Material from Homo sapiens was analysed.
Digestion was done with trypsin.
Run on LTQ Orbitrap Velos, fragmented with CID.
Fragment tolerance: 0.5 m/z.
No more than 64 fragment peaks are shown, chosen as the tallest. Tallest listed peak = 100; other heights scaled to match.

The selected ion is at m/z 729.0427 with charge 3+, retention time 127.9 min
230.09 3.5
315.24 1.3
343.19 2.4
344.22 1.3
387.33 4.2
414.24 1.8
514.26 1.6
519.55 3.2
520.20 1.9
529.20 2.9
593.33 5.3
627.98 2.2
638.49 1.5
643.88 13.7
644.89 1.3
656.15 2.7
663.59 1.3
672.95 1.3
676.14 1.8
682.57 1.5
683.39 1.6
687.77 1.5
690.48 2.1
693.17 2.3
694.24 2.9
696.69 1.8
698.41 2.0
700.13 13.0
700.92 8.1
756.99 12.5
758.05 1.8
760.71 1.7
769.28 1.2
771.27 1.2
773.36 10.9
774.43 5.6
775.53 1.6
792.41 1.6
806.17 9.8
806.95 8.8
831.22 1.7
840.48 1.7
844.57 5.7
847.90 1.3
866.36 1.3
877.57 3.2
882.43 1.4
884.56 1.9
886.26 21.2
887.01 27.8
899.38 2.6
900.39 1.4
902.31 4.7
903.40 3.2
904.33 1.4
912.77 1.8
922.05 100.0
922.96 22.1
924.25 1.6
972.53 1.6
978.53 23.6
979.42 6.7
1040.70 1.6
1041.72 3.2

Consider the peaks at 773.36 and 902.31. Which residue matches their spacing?
Observed 128.95, residue mass 129.04, matched to glutamate (E).

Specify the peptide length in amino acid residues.
19 residues in total.

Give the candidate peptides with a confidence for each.
DNIAC(+57.02)VILTFK(+8.01)EPFGTEGR(+10.01) [very high]

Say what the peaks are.
m/z 230.09: b2
m/z 343.19: b3
m/z 387.33: y7^2+
m/z 529.20: y5
m/z 593.33: y10^2+
m/z 643.88: y11^2+
m/z 656.15: b6-NH3
m/z 700.13: y12^2+
m/z 756.99: y13^2+
m/z 773.36: y7
m/z 774.43: y7 isotope
m/z 806.17: y14^2+
m/z 877.57: y15-H2O^2+
m/z 886.26: y15^2+
m/z 899.38: b8
m/z 900.39: b8 isotope
m/z 902.31: y8
m/z 903.40: y8 isotope
m/z 922.05: y16^2+
m/z 978.53: y17^2+

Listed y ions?
y5, y7, y8, y10, y11, y12, y13, y14, y15, y16 and y17.

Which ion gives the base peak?
m/z: 922.05 | Ion: y16^2+ | Description: the last 16 residues (ACVILTFKEPFGTEGR), charge 2+

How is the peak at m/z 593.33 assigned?
The peak at m/z 593.33 is assigned to y10^2+, which represents the last 10 residues (FKEPFGTEGR), charge 2+.

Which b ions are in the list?
b2, b3 and b8.